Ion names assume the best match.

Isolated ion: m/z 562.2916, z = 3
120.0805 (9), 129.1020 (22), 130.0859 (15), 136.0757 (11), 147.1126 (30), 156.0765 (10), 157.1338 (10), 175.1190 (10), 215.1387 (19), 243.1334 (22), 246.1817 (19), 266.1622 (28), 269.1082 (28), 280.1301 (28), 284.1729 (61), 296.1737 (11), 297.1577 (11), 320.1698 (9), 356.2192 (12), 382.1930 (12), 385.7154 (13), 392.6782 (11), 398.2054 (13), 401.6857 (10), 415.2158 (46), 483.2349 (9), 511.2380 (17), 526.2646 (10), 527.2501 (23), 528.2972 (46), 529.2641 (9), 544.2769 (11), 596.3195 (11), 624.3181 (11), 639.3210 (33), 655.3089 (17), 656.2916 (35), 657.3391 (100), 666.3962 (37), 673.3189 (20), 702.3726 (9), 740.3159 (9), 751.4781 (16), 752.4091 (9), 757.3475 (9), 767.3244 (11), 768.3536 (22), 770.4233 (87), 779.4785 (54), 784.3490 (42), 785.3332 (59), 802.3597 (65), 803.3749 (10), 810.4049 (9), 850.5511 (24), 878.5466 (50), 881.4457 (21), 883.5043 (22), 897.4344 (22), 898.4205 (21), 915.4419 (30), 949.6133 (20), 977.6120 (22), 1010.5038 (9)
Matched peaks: 129.1020 y_1-H2O; 130.0859 y_1-NH3; 147.1126 y_1; 215.1387 internal-EL-CO; 243.1334 internal-EL; 266.1622 y_2-H2O; 269.1082 internal-MH; 284.1729 y_2; 296.1737 b_2-H2O; 297.1577 b_2-NH3; 320.1698 y_5-H2O++; 356.2192 internal-ELL; 382.1930 internal-IMH; 385.7154 y_6++; 392.6782 b_6-H2O++; 398.2054 b_3-NH3; 401.6857 b_6++; 415.2158 y_3; 511.2380 internal-EIMH; 526.2646 b_4-H2O; 527.2501 b_4-NH3; 528.2972 y_4; 544.2769 b_4; 639.3210 y_5-H2O; 655.3089 b_5-H2O; 656.2916 b_5-NH3; 657.3391 y_5; 673.3189 b_5; 752.4091 y_6-H2O; 770.4233 y_6; 784.3490 b_6-H2O; 785.3332 b_6-NH3; 802.3597 b_6; 883.5043 y_7; 897.4344 b_7-H2O; 898.4205 b_7-NH3; 915.4419 b_7; 1010.5038 b_8-H2O
Assignment: QK(+57.02)TEEELLEIMHK (prob. 70%); alternatively (+57.02)-QKTEEELLEIMHK (prob. 5%)
The fragments leave the site open.
Measured neutral mass: 1683.853 Da

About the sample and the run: Source species: Mus musculus. Sample conditions: material: liver; extract: carbamyl-lysine peptide immunoenrichment. Proteolysis: trypsin. Fragmentation was carried out by HCD, with Orbitrap Fusion Lumos as the instrument.